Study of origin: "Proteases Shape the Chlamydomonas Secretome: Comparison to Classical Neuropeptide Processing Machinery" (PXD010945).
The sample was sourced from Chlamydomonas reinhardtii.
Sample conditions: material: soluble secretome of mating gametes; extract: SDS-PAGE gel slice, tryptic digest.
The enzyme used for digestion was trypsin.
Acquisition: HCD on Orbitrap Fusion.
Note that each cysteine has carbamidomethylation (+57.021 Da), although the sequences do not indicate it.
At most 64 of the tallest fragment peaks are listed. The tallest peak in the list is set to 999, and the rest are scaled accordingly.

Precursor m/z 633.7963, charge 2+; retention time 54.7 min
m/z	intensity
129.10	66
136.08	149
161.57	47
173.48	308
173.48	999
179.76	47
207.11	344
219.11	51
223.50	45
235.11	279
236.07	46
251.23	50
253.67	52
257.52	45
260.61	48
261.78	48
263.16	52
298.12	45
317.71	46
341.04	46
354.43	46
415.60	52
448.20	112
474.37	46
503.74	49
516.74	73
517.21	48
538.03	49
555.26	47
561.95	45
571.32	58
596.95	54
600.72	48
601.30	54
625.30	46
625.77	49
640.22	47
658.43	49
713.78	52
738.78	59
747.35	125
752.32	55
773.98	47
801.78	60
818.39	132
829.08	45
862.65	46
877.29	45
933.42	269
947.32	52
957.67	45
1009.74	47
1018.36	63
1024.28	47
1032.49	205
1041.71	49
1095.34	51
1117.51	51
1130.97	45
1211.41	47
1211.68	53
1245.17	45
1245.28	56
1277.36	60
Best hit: AYVDALGEDADK
Estimated probability: 90%
PTMs: none
Elemental formula: C54H83N13O22
Theoretical neutral mass: 1265.5776 Da
Precursor mass error: +0.4 ppm
Intensity explained: 31%
Bonds covered: 5 of 11
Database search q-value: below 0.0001
Source protein: Uncharacterized protein (CHLRE_13g562850v5, A8HR79)
Location: 116-127
Observed mass: 1265.578 Da
Residues whose order the peaks leave open: A1-Y2, L6-E8, D9-K12
Ions assigned: 129.10 -> y1-H2O, 136.08 -> imm(Y), 207.11 -> a2, 235.11 -> b2, 448.20 -> y4, 516.74 -> y10++, 747.35 -> y7, 818.39 -> y8, 933.42 -> y9, 1032.49 -> y10